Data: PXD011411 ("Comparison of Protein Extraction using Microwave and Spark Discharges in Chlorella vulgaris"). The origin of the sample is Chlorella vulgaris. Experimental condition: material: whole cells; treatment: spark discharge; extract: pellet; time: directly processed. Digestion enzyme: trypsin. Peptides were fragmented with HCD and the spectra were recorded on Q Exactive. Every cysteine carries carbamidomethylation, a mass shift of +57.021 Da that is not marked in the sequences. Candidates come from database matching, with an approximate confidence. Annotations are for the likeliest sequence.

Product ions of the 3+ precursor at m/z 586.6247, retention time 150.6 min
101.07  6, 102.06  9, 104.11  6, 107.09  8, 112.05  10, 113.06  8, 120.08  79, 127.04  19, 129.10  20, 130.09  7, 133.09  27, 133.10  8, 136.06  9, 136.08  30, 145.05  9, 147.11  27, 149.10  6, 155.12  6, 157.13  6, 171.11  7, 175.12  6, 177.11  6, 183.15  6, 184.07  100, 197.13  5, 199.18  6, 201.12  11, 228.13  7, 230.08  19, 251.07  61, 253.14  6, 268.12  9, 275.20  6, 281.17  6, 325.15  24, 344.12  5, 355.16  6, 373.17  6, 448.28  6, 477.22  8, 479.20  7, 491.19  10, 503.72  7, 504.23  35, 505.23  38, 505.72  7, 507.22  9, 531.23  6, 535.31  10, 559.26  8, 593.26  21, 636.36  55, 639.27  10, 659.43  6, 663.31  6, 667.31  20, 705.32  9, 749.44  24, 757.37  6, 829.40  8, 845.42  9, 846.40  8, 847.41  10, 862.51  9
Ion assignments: 147.11 (y1) | 448.28 (y4) | 535.31 (y5) | 636.36 (y6) | 749.44 (y7) | 862.51 (y8) | 230.08 (b2) | 344.12 (b3) | 491.19 (b4) | 129.10 (y1-H2O) | 130.09 (y1-NH3) | 102.06 (immonium E) | 120.08 (immonium F)
Best hit: NDNFFEELLTSTTVK (confidence 0.99)
Precursor mass error: +0.2 ppm; Protein match: Acetyl-coenzyme A carboxylase carboxyl transferase subunit beta, chloroplastic (accD, P56293); Species: Chlorella vulgaris; Stretches of unproven order: N1-D2, F5-E7, T12-V14